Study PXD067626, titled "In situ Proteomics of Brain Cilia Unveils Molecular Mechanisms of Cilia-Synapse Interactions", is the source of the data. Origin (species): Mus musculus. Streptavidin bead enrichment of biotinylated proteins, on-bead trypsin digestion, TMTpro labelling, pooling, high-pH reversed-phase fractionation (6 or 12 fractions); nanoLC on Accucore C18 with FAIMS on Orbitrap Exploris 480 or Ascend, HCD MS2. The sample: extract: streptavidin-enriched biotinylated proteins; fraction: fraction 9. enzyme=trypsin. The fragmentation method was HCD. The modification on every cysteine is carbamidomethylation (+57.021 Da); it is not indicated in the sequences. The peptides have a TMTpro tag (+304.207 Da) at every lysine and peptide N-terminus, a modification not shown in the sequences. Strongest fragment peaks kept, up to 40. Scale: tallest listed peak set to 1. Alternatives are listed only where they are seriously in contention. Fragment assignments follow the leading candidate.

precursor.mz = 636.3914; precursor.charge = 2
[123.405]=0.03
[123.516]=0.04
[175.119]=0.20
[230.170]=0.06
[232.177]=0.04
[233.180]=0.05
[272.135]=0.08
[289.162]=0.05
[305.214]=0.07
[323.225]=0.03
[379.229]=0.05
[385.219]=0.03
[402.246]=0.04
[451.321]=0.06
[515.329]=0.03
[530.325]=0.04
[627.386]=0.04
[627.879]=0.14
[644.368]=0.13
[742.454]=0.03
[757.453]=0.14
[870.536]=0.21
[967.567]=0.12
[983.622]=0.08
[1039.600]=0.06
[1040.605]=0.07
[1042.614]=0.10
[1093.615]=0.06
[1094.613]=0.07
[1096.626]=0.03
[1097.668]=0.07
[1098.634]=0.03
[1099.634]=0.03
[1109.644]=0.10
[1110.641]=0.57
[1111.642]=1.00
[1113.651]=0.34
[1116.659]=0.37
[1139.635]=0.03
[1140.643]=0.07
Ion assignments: b5 at 870.536, y1 at 175.119, b4 at 757.453, prec-NH3++ at 627.879, b3 at 644.368, b6 at 983.622, y2-NH3 at 272.135, b7 at 1097.668, whole tag at 305.214, y2 at 289.162, b2 at 530.325, y3 at 402.246, prec-H2O++ at 627.386, y4 at 515.329, y6 at 742.454, y3-NH3 at 385.219
What it could be:
#1 PQNLLINR: 0.99
Formula: C50[13C]7H99N15[15N]2O15
Calculated mass: 1270.7682 Da
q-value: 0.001
From protein: Cyclin-dependent kinase 5 (Cdk5, P49615)
Residues: 129-136
Residues the ladder does not order: P1-Q2